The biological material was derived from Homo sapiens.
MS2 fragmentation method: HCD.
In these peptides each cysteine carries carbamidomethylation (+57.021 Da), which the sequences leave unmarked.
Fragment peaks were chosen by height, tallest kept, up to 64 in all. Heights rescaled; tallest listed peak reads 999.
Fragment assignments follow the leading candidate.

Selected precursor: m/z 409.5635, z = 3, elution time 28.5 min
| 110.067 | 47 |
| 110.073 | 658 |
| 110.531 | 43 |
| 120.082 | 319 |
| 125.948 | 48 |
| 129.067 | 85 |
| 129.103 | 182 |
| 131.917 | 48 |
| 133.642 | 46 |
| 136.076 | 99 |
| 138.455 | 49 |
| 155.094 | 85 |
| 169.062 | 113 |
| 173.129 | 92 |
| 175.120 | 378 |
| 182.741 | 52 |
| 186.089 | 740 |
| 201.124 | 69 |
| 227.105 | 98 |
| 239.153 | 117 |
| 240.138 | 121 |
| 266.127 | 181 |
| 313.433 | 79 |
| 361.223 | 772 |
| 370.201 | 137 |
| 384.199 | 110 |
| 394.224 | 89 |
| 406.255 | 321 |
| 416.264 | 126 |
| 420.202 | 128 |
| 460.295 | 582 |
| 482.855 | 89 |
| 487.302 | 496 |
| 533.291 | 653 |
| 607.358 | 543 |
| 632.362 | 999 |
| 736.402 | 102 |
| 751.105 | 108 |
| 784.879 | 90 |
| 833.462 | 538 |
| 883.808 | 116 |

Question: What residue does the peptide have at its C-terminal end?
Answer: Arginine, i.e. R.

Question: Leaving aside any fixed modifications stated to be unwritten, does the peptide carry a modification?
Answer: Modifications to report: none.

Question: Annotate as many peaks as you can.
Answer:
m/z 175.120: y1
m/z 361.223: y3
m/z 460.295: y4
m/z 607.358: y5
m/z 736.402: y6
m/z 833.462: y7
m/z 266.127: b2
m/z 394.224: b3
m/z 384.199: b6²⁺
m/z 227.105: internal PE
m/z 110.073: imm. H
m/z 120.082: imm. F

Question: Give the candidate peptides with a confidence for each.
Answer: HQKPEFVSVR - near certain, 99%

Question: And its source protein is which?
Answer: Beta-1,3-galactosyl-O-glycosyl-glycoprotein beta-1,6-N-acetylglucosaminyltransferase (GCNT1, Q02742), residues 35 to 44.

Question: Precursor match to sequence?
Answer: The mass error is +9.7 ppm, as the calculated m/z is 409.5595.